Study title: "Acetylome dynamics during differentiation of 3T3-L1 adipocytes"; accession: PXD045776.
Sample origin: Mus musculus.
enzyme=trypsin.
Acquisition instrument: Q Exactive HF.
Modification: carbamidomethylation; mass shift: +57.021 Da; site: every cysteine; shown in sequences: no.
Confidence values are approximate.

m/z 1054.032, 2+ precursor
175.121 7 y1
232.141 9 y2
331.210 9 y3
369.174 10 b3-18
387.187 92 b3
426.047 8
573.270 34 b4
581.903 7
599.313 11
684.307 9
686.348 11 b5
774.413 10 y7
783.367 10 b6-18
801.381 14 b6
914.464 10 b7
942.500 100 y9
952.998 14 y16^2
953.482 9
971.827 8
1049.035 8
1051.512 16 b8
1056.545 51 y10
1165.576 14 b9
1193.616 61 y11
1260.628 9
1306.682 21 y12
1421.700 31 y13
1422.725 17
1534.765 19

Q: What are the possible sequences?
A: SDK[Propionyl]WIDIHNPATNEVVGR
Conf.: very likely, 90%